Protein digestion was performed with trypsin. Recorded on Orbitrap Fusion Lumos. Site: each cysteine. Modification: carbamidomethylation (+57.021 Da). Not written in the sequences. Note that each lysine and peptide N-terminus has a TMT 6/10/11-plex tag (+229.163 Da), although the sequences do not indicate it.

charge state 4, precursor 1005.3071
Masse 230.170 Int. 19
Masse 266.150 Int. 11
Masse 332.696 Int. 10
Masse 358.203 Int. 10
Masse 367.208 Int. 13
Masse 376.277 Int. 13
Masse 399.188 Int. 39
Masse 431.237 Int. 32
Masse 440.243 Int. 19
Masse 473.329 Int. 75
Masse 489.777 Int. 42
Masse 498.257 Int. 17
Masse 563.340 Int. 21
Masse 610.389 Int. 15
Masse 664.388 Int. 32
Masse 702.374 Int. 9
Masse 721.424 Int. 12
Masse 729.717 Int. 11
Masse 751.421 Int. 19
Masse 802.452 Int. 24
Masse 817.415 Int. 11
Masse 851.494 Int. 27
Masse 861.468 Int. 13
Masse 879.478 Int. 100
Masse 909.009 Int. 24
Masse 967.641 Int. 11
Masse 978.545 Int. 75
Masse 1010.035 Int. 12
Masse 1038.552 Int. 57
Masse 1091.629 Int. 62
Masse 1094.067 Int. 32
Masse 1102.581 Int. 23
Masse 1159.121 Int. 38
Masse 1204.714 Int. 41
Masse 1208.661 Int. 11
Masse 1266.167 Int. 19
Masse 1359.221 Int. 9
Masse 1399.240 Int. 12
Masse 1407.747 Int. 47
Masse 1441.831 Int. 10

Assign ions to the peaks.
y1 +K at 376.277, y2 +P at 473.329, y3 +H at 610.389, y4 +K at 967.641, y8 at 1441.831, y8^2+ at 721.424, y10^2+ +FL at 851.494, y11^2+ +D at 909.009, y13^2+ +SD at 1010.035, y14^2+ +G at 1038.552, y15^2+ +Q at 1102.581, y16^2+ +L at 1159.121, y17^2+ +V at 1208.661, y18^2+ +D at 1266.167, y20^2+ +SV at 1359.221, y21^2+ +P at 1407.747, b3 +YVA at 563.340, b4 +T at 664.388, b5 +S at 751.421, b6 +Q at 879.478, b7 +V at 978.545, b8 +L at 1091.629, b9 +L at 1204.714, y15-NH3^2+ at 1094.067, y21-NH3^2+ at 1399.240, b6-H2O at 861.468, internal PSVD at 399.188, internal PSVDV at 498.257, whole tag at 230.170

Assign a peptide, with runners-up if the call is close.
YVATSQVLLPSVDVLQGSDDFLTCNVKHPK
ID confidence: 0.99
Next best: none found